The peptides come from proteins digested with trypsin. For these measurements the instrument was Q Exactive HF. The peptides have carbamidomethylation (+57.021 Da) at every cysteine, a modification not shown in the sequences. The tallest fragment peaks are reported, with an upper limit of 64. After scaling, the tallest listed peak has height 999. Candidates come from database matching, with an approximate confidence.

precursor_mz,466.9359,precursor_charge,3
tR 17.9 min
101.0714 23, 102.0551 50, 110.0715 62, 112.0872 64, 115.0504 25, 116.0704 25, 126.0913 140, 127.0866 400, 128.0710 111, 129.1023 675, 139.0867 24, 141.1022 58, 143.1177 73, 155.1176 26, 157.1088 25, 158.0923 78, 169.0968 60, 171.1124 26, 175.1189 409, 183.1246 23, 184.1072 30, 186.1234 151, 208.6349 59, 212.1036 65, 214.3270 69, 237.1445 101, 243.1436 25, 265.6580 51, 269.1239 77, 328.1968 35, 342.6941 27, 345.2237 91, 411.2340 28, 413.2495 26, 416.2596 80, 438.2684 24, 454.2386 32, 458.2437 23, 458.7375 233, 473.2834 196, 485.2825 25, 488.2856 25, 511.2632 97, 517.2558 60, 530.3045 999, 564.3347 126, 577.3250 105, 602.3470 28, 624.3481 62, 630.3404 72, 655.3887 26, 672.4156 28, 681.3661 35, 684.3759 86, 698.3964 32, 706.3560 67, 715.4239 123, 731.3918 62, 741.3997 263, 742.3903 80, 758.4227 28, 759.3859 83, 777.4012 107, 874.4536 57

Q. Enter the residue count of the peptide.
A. Peptide length = 11 residues.

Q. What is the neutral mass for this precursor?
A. By the relation M = (m/z − 1.00728) × 3, M is 1397.786 Da.

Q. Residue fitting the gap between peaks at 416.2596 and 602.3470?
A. That is a gap of 186.0874, so it matches tryptophan (W) (residue mass 186.0793).

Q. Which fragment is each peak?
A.
y1: 175.1189
b4: 473.2834
y5: 715.4239
b6: 684.3759
y3: 416.2596
y1-NH3: 158.0923
imm R-NH3: 112.0872
y3++: 208.6349
y5-NH3: 698.3964
y4: 602.3470
y1-H2O: 157.1088
imm Q: 101.0714

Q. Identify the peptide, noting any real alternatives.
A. VIM(ox)IPNLWIQR (strong)

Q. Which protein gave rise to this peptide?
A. G-protein coupled receptors family 1 profile domain-containing protein (DPMN_025205, A0A9D4LQZ8), residues 2 to 12.

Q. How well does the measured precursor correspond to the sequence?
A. We calculate m/z 466.9357, so the error is +0.4 ppm.